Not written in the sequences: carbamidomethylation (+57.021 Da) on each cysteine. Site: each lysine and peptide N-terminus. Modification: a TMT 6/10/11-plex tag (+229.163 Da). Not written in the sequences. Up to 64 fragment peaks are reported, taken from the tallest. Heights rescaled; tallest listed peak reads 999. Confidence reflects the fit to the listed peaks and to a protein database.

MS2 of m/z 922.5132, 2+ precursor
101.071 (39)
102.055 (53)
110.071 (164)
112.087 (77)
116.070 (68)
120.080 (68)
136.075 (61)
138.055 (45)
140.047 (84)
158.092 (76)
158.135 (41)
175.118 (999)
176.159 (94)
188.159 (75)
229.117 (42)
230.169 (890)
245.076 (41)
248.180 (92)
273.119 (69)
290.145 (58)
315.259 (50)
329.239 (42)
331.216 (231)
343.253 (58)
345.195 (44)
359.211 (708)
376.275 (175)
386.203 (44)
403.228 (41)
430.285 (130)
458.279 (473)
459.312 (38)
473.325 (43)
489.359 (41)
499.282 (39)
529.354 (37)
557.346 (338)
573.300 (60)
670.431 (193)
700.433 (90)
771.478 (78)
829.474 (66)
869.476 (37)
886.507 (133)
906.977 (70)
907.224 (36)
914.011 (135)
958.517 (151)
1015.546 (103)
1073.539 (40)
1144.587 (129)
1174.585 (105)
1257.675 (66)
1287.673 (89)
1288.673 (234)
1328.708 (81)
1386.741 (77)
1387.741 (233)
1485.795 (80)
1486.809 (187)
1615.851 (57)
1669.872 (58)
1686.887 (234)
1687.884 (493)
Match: EVVLTDEELAIIDR [high]
Elemental formula: C78[13C]4H139N18[15N]O28; Intensity explained: 64%; Source protein: BOP1 N-terminal domain-containing protein (NEMVEDRAFT_v1g111097, A7SAP6)
Matched peaks: E immonium (102.055); R-NH3 immonium (112.087); y1-NH3 (158.092); y1 (175.118); int ID (229.117); cleaved tag (230.169); int DE (245.076); y2-NH3 (273.119); y2 (290.145); a1 (331.216); b1 (359.211); y3-NH3 (386.203); y3 (403.228); a2 (430.285); b2 (458.279); y4-NH3 (499.282); a3 (529.354); b3 (557.346); b4 (670.431); y6 (700.433); b5 (771.478); y7 (829.474); b6 (886.507); y8 (958.517); b7 (1015.546); y9 (1073.539); b8 (1144.587); y10 (1174.585); b9 (1257.675); y11 (1287.673); b10 (1328.708); y12 (1386.741)

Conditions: The sample was prepared from Nematostella vectensis. Recorded for this sample: material: decellularized mesoglea (extracellular matrix). Peptides were produced with trypsin as the protease. What were the spectra measured on? Q Exactive.